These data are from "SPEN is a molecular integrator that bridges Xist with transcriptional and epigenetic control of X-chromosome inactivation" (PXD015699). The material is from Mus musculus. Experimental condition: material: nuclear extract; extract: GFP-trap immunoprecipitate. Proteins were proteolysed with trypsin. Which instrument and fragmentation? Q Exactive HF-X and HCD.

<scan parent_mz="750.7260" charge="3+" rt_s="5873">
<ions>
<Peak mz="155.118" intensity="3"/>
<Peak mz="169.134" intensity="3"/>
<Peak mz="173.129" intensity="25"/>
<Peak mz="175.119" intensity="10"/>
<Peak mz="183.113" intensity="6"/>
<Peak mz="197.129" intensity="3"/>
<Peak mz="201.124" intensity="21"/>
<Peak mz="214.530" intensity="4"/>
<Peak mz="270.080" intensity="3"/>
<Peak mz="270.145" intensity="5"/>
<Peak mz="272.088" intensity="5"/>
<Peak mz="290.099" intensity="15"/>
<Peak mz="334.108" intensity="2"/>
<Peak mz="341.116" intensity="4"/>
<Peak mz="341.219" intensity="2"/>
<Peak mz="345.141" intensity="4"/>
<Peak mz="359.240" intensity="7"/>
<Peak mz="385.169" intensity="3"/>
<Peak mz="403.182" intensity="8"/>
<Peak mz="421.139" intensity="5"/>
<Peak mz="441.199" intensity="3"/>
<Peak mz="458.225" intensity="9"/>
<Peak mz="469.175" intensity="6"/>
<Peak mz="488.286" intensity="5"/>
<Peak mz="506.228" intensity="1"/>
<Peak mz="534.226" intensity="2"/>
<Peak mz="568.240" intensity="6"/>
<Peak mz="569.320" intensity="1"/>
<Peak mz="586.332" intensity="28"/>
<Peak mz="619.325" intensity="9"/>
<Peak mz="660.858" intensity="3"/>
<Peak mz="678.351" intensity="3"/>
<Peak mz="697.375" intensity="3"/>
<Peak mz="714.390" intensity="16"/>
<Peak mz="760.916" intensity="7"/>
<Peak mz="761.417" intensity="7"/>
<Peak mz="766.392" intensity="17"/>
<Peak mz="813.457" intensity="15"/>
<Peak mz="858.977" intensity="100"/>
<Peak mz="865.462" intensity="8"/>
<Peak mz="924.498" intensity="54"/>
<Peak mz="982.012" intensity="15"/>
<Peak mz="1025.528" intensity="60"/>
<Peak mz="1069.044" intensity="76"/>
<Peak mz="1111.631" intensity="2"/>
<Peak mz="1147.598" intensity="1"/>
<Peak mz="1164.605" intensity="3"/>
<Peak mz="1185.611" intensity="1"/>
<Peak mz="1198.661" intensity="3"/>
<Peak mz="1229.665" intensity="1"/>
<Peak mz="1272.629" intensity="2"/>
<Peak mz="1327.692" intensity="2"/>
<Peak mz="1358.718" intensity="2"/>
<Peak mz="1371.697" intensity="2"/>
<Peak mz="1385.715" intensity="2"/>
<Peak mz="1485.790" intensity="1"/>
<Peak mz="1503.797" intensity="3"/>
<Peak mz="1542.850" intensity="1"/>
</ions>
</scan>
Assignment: ISSDMPVSLRDALVFMELAR 99%
Theoretical neutral mass: 2249.1548 Da | Mass error: +0.6 ppm | Explained intensity: 80% | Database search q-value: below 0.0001 | Species: Mus musculus | Neutral mass: 2249.156 Da
Fragment annotation: 169.13 is PV-CO internal; 173.13 is a2; 175.12 is y1; 183.11 is b2-H2O; 197.13 is PV internal; 201.12 is b2; 270.15 is b3-H2O; 272.09 is SSD-H2O internal; 290.10 is SSD internal; 334.11 is SDM internal; 359.24 is y3; 385.17 is b4-H2O; 403.18 is b4; 421.14 is SSDM internal; 488.29 is y4; 506.23 is a5; 534.23 is b5; 619.33 is y5; 660.86 is y11(2+); 760.92 is y13(2+); 761.42 is y13(2+) M+1; 766.39 is y6; 858.98 is y15(2+); 865.46 is y7; 924.50 is y16(2+); 982.01 is y17(2+); 1025.53 is y18(2+); 1069.04 is y19(2+); 1164.61 is y10; 1272.63 is b12; 1385.72 is b13; 1503.80 is y13-NH3